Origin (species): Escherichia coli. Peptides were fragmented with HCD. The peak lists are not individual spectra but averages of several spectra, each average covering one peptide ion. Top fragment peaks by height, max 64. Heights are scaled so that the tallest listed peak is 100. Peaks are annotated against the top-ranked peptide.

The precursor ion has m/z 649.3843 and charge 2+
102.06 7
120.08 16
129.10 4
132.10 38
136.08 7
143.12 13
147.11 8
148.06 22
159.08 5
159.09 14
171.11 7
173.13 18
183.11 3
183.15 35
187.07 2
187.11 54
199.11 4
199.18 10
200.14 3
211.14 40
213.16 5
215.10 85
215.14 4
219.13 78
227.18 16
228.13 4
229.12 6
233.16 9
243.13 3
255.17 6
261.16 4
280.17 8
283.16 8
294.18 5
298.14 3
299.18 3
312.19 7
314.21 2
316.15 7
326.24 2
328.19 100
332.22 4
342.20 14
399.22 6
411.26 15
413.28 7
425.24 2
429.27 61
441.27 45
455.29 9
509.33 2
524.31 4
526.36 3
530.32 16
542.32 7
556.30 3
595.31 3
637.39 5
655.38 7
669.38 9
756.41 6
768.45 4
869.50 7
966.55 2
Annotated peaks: y1 +L at 132.10; y2 +S at 219.13; y3 +L at 332.22; y4 +P at 429.27; y5 +T at 530.32; b2 +DV at 215.10; b3 +L at 328.19; b4 +L at 441.27; b6 +LD at 669.38; b7 +V at 768.45; b8 +T at 869.50; b9 +P at 966.55; y3-H2O at 314.21; y4-H2O at 411.26; a2 at 187.11; a4 at 413.28; internal TP-CO at 171.11; internal PL-CO at 183.15; internal TP at 199.11; internal LL-CO at 199.18; internal PL at 211.14; internal VL at 213.16; internal LL at 227.18; internal LD at 229.12; internal TPL-H2O at 294.18; internal DVT-H2O at 298.14; internal TPL at 312.19; internal DVT at 316.15; internal VLL at 326.24; internal LLD at 342.20; internal TPLS at 399.22; internal LLLD at 455.29
Candidates, best first:
1) DVLLLDVTPLSL (0.99)
Mods: none
Calculated monoisotopic mass: 1296.7541 Da
Intensity explained: 77%
Organism: Escherichia coli
Residues whose order the peaks leave open: D1-V2, L5-D6